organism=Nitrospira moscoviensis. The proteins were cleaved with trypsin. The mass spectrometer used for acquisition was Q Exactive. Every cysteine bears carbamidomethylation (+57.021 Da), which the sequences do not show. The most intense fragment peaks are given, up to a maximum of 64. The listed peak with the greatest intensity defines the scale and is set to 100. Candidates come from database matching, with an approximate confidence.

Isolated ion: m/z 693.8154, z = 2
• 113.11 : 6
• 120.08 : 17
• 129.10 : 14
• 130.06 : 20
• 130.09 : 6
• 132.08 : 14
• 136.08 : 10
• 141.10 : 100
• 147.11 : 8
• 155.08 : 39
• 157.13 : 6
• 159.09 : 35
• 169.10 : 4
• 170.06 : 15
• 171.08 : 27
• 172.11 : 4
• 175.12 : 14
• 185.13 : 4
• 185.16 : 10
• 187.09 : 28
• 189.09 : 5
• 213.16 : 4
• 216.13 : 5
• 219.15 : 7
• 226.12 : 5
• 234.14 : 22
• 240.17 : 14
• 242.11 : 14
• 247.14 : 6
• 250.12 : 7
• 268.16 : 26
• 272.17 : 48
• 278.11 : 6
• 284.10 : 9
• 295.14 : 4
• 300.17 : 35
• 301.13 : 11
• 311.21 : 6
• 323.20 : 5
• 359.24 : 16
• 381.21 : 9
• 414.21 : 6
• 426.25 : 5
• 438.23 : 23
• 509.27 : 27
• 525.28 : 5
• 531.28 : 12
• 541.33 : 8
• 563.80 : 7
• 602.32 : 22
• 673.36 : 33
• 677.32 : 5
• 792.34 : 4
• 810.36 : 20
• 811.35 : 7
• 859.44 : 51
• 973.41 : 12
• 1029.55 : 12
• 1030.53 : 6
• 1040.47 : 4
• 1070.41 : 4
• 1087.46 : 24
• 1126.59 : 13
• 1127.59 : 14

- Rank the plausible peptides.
  LWNYDGEAGFSK
Reliability: near certain, 99%

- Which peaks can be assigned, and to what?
  imm(F)	120.08
y1-H2O	129.10
y1-NH3	130.09
imm(Y)	136.08
y1	147.11
imm(W)	159.09
y2-H2O	216.13
y2	234.14
a2	272.17
b2	300.17
y3	381.21
b3	414.21
y4	438.23
y5	509.27
y7-H2O	677.32
y8-H2O	792.34
y8	810.36
y9	973.41
y10	1087.46
Further peaks fit a co-eluting peptide: TSAPGIWAAGDIAR (2+, m/z 693.36): y1 175.12, b2 189.09, y3 359.24, y5 531.28, y6 602.32, y7 673.36, y8 859.44, y10 1029.55, y11 1126.59